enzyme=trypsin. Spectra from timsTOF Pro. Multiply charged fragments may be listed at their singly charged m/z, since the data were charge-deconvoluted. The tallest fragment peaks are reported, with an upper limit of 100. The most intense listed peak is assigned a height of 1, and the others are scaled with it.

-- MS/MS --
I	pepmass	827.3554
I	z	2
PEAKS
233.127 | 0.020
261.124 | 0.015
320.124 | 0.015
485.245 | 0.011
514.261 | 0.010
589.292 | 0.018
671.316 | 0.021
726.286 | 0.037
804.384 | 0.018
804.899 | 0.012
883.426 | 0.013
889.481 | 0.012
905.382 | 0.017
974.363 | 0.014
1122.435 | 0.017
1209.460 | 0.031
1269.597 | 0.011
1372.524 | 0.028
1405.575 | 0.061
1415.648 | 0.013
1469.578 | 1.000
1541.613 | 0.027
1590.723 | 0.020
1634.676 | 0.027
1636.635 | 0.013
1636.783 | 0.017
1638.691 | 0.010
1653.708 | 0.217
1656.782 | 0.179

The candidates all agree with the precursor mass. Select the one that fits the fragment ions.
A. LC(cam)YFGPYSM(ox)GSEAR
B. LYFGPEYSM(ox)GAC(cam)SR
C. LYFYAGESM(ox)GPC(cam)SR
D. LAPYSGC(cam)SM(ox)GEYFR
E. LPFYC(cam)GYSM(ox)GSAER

Selected: D, LAPYSGC(cam)SM(ox)GEYFR.

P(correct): 0.99
Marked peaks: 485.25 = y3 +YFR | 671.32 = y5 +GE | 905.38 = y7 +SM(ox) | 1122.44 = y9 +GC(cam) | 1209.46 = y10 +S | 1372.52 = y11 +Y | 1469.58 = y12 +P | 589.29 = b6 | 1405.58 = y12-CH4SO | 726.29 = y12-H2O 2+ | 514.26 = b5-H2O | 233.13 = int PY-CO | 261.12 = int PY